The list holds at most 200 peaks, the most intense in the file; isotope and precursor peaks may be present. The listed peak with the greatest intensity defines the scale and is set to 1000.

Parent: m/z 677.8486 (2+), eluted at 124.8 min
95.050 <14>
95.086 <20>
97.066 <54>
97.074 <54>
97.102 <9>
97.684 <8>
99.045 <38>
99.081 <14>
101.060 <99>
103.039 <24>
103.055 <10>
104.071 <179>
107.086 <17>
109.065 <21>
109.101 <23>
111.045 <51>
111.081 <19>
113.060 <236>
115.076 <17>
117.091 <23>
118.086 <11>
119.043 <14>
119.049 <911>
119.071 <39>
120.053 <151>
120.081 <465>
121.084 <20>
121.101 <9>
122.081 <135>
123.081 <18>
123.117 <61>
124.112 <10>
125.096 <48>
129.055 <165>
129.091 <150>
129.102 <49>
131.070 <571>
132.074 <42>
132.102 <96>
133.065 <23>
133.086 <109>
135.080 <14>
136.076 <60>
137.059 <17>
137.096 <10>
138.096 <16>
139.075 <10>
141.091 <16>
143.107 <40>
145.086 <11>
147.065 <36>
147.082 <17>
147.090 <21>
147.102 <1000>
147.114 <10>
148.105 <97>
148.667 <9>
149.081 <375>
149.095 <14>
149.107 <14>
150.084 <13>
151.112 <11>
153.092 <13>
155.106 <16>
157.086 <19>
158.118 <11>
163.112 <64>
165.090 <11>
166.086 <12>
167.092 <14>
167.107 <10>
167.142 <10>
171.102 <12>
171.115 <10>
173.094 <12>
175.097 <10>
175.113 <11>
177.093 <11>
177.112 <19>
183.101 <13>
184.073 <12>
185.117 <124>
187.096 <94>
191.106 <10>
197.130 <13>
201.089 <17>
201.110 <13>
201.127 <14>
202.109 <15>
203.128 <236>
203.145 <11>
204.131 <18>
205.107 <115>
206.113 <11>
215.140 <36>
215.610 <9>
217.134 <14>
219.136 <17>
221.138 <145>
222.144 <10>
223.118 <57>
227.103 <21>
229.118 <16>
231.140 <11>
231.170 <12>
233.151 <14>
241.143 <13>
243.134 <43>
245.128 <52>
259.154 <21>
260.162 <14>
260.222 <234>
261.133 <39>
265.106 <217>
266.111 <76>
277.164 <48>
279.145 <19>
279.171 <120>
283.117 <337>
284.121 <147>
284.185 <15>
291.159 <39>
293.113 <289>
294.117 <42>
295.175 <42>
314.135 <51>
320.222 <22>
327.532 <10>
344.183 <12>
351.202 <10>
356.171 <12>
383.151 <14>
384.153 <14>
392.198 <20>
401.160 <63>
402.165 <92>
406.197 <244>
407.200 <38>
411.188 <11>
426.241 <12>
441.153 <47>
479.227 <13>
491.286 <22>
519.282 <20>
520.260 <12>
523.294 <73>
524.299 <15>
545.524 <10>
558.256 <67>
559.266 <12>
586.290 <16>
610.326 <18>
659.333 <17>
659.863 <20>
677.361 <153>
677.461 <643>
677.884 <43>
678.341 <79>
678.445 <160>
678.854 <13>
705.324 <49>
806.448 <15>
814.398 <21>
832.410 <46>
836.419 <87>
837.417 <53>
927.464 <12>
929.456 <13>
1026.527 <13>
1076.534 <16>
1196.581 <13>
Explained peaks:
y1+	132.102
y2+	279.171
y3+	426.241
y4+	523.294
y5+	610.326
y7+	836.419
b2+	293.113
b3+	406.197
b4+	519.282
b7+	832.410
b8+	929.456
b9+	1076.534
b7-H2O+	814.398
a4+	491.286
imm. F	120.081
imm. Y	136.076
imm. F isotope	121.084
b2+ isotope	294.117
b3+ isotope	407.200
y4+ isotope	524.299
y7+ isotope	837.417
Proposed sequence: YELLPESPFFL 0.99
PTMs: none | Formula: C68H95N11O18 | Error: -2.2 ppm | Matched intensity: 16% | Backbone bonds with an ion: 8 of 10 | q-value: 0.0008 | From protein: Coronin-7 (CORO7, P57737) | Protein positions: 758-768 | Species: Homo sapiens | Stretches of unproven order: Y1-E2, P5-E6

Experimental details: This sample is of Homo sapiens origin. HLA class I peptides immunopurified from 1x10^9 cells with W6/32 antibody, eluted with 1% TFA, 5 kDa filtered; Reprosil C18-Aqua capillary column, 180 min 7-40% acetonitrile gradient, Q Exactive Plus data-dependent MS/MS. Sample conditions: strain: HMy2.C1R transfected with HLA-B*40:02; material: B lymphoblastoid cells; extract: HLA class I-bound peptides (W6/32 immunoaffinity, acid elution). Data were acquired on peptides that had not been treated with a protease. The technique used to fragment the peptides was HCD.